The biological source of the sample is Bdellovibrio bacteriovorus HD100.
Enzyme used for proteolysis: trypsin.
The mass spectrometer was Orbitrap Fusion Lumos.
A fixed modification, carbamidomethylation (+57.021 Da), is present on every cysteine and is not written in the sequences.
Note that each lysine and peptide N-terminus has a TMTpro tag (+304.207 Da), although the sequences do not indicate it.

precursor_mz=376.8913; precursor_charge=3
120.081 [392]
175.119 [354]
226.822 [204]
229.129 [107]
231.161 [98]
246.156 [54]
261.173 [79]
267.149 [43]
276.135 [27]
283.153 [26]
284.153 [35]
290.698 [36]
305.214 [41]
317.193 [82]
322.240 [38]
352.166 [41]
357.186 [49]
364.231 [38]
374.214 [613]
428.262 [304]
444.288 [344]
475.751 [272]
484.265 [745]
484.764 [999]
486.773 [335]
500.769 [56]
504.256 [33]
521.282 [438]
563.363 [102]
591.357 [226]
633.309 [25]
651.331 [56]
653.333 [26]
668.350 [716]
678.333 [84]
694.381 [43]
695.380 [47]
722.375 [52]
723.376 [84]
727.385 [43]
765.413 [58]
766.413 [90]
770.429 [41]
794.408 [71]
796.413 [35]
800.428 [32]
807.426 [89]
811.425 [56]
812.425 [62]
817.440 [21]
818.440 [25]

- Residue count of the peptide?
  It has 7 residues.

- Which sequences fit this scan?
  * RFFGAAR [very strong, 99%]

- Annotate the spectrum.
  - 175.119: y1
- 246.156: y2
- 317.193: y3
- 374.214: y4
- 521.282: y5
- 668.350: y6
- 231.161: b1++
- 229.129: y2-NH3
- 357.186: y4-NH3
- 504.256: y5-NH3
- 591.357: b2-NH3
- 276.135: internal-FGA
- 352.166: internal-FFG
- 120.081: immonium F
- 305.214: cleaved tag